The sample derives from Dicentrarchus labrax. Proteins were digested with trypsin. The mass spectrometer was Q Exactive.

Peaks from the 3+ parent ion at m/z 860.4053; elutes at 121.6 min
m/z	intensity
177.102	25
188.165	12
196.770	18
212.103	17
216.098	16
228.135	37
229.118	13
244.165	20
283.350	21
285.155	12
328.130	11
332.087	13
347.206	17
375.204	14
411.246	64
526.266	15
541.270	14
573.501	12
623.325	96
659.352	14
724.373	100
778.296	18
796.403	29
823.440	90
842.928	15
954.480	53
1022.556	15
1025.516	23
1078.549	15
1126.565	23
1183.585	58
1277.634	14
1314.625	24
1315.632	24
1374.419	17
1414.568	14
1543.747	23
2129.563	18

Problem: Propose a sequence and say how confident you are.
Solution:
1. GLGFSSSSQWDLMGTAMVTPDHVR [0.99]

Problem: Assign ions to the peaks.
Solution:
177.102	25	?
188.165	12	?
196.770	18	?
212.103	17	?
216.098	16	internal SQ
228.135	37	b3
229.118	13	internal DL
244.165	20	?
283.350	21	?
285.155	12	?
328.130	11	?
332.087	13	?
347.206	17	a4
375.204	14	b4
411.246	64	y3
526.266	15	?
541.270	14	?
573.501	12	?
623.325	96	y5
659.352	14	?
724.373	100	y6
778.296	18	?
796.403	29	?
823.440	90	y7
842.928	15	?
954.480	53	y8
1022.556	15	?
1025.516	23	y9
1078.549	15	?
1126.565	23	y10
1183.585	58	y11
1277.634	14	?
1314.625	24	y12
1315.632	24	y12 M+1
1374.419	17	?
1414.568	14	?
1543.747	23	?
2129.563	18	?

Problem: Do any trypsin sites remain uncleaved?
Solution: There are none.

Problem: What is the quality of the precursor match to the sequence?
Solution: The m/z should be 860.4054 in theory, so the error is -0.1 ppm.